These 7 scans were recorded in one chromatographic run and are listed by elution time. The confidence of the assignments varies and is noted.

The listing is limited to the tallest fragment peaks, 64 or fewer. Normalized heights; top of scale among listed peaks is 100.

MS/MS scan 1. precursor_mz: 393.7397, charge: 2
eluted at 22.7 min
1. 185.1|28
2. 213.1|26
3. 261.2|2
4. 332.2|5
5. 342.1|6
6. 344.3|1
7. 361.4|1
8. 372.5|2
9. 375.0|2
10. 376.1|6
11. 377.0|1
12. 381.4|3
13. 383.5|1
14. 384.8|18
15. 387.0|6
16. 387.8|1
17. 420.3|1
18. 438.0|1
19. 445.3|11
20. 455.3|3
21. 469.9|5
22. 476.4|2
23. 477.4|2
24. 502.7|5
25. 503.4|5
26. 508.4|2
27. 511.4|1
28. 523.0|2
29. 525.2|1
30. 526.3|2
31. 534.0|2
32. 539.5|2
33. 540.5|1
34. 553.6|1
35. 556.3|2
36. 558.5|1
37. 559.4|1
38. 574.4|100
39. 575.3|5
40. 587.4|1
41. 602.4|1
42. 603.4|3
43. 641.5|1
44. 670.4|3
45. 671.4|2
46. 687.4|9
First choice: VLELANK - uncertain; alternatively IVELAGGK - outside chance
Peaks accounted for for the leading candidate: 574.4 (y5) | 185.1 (a2) | 213.1 (b2) | 384.8 (precursor-H2O²⁺) | 445.3 (y4) | 687.4 (y6) | 342.1 (b3) | 332.2 (y3) | 575.3 (y5+i) | 670.4 (y6-NH3) | 455.3 (b4) | 508.4 (b5-H2O) | 671.4 (y6-NH3+i)

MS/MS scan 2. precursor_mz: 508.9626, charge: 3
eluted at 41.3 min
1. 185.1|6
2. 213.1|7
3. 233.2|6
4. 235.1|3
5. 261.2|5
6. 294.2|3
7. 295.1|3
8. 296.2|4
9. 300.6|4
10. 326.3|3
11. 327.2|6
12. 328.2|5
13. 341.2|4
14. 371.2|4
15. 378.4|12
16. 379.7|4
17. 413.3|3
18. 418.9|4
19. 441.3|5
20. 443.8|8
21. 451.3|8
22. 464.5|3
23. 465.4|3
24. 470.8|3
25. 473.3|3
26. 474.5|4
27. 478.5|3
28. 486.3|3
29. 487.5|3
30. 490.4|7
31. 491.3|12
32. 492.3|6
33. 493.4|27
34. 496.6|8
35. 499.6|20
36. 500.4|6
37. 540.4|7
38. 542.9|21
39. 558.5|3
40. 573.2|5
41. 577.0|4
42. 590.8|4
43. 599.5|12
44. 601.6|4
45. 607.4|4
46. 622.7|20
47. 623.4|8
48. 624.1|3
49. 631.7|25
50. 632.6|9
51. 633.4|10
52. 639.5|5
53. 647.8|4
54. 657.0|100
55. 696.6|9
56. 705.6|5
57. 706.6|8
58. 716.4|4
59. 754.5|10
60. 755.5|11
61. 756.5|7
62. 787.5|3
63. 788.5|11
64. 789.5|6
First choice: LVDLVVKPNSGLDR - probable
Formula: C67H117N19O21
Precursor mass error: -0.8 ppm
Cleavages seen: 5 of 13
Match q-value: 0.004
Peaks accounted for: 657.0 (y12²⁺) | 493.4 (y9²⁺) | 542.9 (y10²⁺) | 599.5 (y11²⁺) | 443.8 (y8²⁺) | 540.4 (b5) | 213.1 (b2) | 185.1 (a2) | 441.3 (b4) | 639.5 (b6)

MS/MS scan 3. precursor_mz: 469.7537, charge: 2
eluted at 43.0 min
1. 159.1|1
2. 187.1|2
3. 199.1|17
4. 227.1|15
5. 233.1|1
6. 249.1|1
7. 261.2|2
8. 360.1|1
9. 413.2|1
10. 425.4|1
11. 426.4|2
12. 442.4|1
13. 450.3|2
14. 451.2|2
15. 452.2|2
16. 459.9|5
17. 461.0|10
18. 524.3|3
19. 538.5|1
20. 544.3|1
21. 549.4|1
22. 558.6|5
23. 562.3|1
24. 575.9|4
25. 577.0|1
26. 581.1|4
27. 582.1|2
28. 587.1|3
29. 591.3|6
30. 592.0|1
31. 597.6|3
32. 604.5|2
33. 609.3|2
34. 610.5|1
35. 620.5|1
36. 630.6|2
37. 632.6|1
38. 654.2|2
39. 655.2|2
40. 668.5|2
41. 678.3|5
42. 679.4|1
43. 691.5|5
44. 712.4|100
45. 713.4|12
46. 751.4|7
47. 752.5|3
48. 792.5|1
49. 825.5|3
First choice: LIGMFTEK - probable
Formula: C43H71N9O12S
Precursor mass error: -1.5 ppm
Cleavages seen: 4 of 7
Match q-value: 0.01
Peaks accounted for: 712.4 (y6) | 199.1 (a2) | 227.1 (b2) | 713.4 (y6+i) | 461.0 (precursor-H2O²⁺) | 825.5 (y7) | 524.3 (y4) | 655.2 (y5)

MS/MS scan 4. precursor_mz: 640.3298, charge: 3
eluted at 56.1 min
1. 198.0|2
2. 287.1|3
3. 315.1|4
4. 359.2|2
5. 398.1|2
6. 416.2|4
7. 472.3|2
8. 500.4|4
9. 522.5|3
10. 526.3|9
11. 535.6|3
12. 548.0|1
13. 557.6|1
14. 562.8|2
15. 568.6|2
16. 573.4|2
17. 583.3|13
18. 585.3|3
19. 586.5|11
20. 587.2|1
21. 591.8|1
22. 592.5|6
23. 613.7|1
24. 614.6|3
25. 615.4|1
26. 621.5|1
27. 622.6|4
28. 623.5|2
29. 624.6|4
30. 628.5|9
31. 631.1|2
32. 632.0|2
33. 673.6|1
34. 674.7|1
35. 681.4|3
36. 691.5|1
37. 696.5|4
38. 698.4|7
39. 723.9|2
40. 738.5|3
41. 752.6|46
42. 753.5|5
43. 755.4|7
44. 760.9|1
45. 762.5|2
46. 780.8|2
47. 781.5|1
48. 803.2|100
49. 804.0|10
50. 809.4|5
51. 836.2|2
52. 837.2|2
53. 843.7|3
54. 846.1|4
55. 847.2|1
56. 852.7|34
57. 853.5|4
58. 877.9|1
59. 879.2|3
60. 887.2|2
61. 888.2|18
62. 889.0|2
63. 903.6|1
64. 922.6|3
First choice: GSAVTPDNLFDEGLIKDK - probable
Formula: C84H135N21O30
Precursor mass error: -0.4 ppm
Cleavages seen: 5 of 17
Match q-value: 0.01
Peaks accounted for: 803.2 (y14²⁺) | 752.6 (y13²⁺) | 852.7 (y15²⁺) | 888.2 (y16²⁺) | 586.5 (y16-H2O³⁺) | 628.5 (b7) | 315.1 (b4) | 416.2 (b5) | 398.1 (b5-H2O)

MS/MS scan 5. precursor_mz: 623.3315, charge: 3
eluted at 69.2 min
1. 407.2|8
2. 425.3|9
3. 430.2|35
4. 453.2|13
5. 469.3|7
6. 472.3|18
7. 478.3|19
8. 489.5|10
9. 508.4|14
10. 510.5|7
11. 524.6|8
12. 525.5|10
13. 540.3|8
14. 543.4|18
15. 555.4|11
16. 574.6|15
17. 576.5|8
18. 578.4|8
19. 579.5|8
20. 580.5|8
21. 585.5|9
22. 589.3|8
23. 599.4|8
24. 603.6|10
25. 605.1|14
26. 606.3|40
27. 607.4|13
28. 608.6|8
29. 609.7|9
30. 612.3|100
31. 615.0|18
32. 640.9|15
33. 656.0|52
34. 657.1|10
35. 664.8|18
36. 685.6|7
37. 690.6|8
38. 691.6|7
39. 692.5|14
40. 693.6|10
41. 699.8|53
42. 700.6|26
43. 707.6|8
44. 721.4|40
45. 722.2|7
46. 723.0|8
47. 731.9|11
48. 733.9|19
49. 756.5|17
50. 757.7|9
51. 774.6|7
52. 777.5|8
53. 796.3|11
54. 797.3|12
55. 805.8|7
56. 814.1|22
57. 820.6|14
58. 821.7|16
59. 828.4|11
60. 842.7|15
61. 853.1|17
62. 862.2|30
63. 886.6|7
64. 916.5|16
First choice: EIDLSYQQAQALTFLK - favoured
Peaks accounted for: 699.8 (y12²⁺) | 656.0 (y11²⁺) | 721.4 (b6) | 574.6 (y10²⁺) | 820.6 (y7) | 508.4 (y4) | 692.5 (y6) | 489.5 (b8²⁺) | 540.3 (b5-H2O) | 407.2 (y3) | 510.5 (y9²⁺)

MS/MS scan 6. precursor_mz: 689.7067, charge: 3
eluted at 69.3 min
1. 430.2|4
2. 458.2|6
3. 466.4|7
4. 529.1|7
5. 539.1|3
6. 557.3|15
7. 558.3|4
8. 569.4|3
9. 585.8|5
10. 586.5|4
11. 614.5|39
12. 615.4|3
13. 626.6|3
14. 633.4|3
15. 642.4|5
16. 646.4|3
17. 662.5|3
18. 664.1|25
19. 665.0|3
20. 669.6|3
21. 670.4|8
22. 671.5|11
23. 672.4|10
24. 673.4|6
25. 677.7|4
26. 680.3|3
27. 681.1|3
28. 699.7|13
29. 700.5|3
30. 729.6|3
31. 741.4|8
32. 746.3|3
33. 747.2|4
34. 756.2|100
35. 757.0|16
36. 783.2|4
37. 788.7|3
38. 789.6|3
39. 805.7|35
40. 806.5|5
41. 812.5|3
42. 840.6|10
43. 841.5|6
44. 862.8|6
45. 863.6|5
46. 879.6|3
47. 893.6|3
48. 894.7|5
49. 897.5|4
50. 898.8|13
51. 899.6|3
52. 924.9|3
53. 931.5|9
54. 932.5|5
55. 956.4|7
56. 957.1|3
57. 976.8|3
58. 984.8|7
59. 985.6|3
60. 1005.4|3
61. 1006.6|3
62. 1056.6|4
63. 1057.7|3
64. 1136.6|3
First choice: AAEAILTARGGMTSHAALVAR - favoured
Peaks accounted for: 805.7 (b17²⁺) | 664.1 (y13²⁺) | 557.3 (y11²⁺) | 699.7 (y14²⁺) | 898.8 (y18²⁺) | 670.4 (b7) | 741.4 (b8) | 458.2 (y4) | 1056.6 (y10) | 897.5 (b9) | 569.4 (b6) | 1057.7 (y10+i)

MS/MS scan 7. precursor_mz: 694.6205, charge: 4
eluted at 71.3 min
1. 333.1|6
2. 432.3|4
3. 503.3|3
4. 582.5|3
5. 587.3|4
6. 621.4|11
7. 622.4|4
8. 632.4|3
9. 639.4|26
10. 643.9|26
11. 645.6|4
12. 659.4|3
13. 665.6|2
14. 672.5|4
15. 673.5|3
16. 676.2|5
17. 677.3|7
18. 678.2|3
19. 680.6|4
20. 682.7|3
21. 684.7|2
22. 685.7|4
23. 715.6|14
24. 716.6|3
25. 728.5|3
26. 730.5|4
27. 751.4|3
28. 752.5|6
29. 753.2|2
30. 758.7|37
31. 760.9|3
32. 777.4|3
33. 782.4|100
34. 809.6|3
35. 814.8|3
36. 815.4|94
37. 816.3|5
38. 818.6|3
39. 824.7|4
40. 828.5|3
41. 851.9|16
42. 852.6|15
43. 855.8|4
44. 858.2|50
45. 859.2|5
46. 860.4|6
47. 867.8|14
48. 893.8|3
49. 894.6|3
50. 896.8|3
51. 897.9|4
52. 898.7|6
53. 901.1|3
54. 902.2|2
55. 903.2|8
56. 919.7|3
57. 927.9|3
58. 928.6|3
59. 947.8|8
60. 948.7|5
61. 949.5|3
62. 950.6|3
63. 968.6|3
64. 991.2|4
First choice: GFQVAEEDVVTVMLEDKVGAAAAVAKK - probable
Formula: C122H203N31O40S
Precursor mass error: +0.2 ppm
Cleavages seen: 6 of 26
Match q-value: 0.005
Peaks accounted for: 782.4 (y23³⁺) | 815.4 (y24³⁺ or b15-H2O²⁺) | 858.2 (y25³⁺) | 758.7 (y22³⁺) | 851.9 (y17²⁺ or y25-H2O³⁺) | 715.6 (y21³⁺) | 333.1 (b3) | 432.3 (b4) | 587.3 (y6) | 632.4 (b6) | 503.3 (b5)

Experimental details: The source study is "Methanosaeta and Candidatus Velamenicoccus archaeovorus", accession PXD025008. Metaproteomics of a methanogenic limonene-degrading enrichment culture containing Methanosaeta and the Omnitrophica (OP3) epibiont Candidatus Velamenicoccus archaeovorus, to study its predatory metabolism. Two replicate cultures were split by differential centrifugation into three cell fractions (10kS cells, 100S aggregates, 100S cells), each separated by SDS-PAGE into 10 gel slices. The sample: run type: fraction series; organism: Methanosaeta and Candidatus Velamenicoccus archaeovorus (enrichment culture); material: cells; medium: methanogenic medium with limonene as carbon source; fraction: gel slice 10. The protein sample was treated with trypsin for digestion. Run on LTQ Orbitrap Velos, fragmented with CID. MS2 resolution: low (0.5 m/z tolerance).